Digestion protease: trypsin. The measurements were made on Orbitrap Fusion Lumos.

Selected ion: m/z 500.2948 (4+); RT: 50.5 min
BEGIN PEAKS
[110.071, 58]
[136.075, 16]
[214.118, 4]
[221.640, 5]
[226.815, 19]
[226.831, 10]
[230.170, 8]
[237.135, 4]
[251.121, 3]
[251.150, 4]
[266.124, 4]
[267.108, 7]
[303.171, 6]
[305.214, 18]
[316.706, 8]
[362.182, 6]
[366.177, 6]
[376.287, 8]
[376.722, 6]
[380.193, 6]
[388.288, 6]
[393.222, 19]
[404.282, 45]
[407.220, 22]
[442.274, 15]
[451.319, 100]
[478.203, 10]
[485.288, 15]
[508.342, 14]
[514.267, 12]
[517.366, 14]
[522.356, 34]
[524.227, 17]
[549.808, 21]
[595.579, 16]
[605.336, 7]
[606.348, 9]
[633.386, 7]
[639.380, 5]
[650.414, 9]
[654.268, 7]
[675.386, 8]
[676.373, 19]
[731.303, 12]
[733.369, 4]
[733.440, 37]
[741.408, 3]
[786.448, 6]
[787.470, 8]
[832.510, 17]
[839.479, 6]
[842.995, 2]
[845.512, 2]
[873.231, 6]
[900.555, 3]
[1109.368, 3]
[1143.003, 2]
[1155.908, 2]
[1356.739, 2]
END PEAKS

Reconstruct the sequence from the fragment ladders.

Given a precursor m/z of 500.2948 and a charge of 4+, the neutral mass equals 1997.150 Da.

y ions, from the C-terminus, starting at water plus a proton (19.018):
y1 451.319: +432.301 = K(+304.21)
y2 522.356: +71.037 = A
y3 650.414: +128.058 = Q
y4 787.470: +137.056 = H
y5 900.555: +113.085 = L/I
What is left from the last y ion to MH+: 1097.60 = an unread stretch

b series, reading in from the N-terminus, initial value a proton (1.007):
b1 404.282: +403.275 = V with the terminal +304.21
b2 517.366: +113.084 = L/I
b4 733.440: +216.074 = possibly C + L/I, or D + T, or E + S
b5 832.510: +99.070 = V

Joining the ladders at b 832.510 and y 900.555: 266.10 = possibly E + H

These steps get as far as (+304.21)-VL{216.074}V{266.10}LHQAK(+304.21), leaving the gaps open. Read L as L or I.

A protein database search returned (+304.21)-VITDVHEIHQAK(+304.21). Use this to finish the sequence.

216.074: TD, 216.075 by calculation
266.10: HE, 266.102 by calculation
Its calculated mass is 1997.156 Da, and the precursor gives 1997.150.

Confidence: high, 99%
Identified fragments: y1 = 451.32 | y2 = 522.36 | y3 = 650.41 | y4 = 787.47 | y5 = 900.56 | y10++ = 741.41 | b1 = 404.28 | b2 = 517.37 | b4 = 733.44 | b5 = 832.51 | b6++ = 485.29 | b7++ = 549.81 | b8++ = 606.35 | y3-NH3 = 633.39 | y5-NH3++ = 442.27 | a1 = 376.29 | int(VH) = 237.14 | int(IH) = 251.15 | int(HQ) = 266.12 | int(HE) = 267.11 | int(HEI-H2O) = 362.18 | int(VHE) = 366.18 | int(HEI) = 380.19 | imm. H = 110.07 | intact tag = 305.21